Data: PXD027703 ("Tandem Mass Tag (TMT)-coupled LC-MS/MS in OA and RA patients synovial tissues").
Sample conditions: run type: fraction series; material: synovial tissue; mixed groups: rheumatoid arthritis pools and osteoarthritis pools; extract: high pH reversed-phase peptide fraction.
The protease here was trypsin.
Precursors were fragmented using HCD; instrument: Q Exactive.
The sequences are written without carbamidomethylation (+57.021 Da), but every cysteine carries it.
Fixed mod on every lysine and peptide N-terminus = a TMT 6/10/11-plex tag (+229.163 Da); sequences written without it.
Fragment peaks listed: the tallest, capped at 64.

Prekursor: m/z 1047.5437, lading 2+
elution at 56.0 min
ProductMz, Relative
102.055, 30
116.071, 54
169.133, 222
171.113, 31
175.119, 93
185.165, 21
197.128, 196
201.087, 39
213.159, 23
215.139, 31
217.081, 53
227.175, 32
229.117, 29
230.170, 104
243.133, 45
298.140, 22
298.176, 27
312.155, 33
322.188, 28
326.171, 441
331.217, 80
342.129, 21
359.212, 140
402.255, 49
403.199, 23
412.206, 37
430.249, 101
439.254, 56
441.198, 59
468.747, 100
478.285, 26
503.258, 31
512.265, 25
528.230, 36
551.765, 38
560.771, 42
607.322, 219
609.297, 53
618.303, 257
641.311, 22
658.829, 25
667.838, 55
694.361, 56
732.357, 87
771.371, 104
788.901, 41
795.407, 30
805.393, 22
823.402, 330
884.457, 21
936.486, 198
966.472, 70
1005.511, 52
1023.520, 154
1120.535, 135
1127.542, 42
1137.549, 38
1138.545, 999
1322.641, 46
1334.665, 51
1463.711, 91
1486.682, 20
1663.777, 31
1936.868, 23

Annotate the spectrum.
331.217 b1, 478.285 b2, 607.322 b3, 694.361 b4, 823.402 b5, 936.486 b6, 1023.520 b7, 1138.545 b8, 1334.665 b10, 1463.711 b11, 217.081 y2-H2O, 805.393 b5-H2O, 1005.511 b7-H2O, 1120.535 b8-H2O, 795.407 a5, 169.133 internal-PV-CO, 171.113 internal-VA, 185.165 internal-LV-CO, 197.128 internal-PV, 201.087 internal-AE, 213.159 internal-LV, 215.139 internal-EL-CO, 227.175 internal-LL, 229.117 internal-VE, 243.133 internal-EL, 312.155 internal-DPV, 326.171 internal-PVE, 439.254 internal-PVEL, 441.198 internal-DPVE, 102.055 immonium E, 230.170 cleaved tag

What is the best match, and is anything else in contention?
TFESELSDPVELLVAES (confidence 99%)

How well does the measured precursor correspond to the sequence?
Calculated m/z: 1047.5382; error: +5.2 ppm.

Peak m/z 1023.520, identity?
m/z 1023.520 is b7: the first 7 residues (TFESELS), charge 1+.

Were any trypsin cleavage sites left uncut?
No, none.